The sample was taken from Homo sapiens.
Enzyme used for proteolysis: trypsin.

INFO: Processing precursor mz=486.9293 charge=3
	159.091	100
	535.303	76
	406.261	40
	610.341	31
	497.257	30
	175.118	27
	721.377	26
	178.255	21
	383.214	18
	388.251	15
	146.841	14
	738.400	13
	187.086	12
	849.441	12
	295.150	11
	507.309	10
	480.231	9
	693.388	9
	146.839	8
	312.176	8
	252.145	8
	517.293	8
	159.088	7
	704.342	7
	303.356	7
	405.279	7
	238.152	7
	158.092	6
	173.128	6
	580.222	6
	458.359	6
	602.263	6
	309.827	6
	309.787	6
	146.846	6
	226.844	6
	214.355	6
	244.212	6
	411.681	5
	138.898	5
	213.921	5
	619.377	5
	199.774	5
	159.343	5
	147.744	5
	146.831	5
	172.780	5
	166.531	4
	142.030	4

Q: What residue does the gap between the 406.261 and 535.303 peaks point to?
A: Observed 129.042, residue mass 129.043, matched to glutamate (E).

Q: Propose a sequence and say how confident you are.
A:
#1 (tmtpro)-TEWQLNAHR [0.99]

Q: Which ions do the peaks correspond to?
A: {"159.091": "Imm-W", "535.303": "b(2)+", "406.261": "b(1)+", "610.341": "y(5)+", "497.257": "y(4)+", "175.118": "y(1)+", "721.377": "b(3)+", "383.214": "y(3)+", "738.400": "y(6)+", "849.441": "b(4)+", "295.150": "y(2)-NH3+", "507.309": "a(2)+", "480.231": "y(4)-NH3+", "693.388": "a(3)+", "312.176": "y(2)+", "517.293": "b(2)-H2O+", "158.092": "y(1)-NH3+"}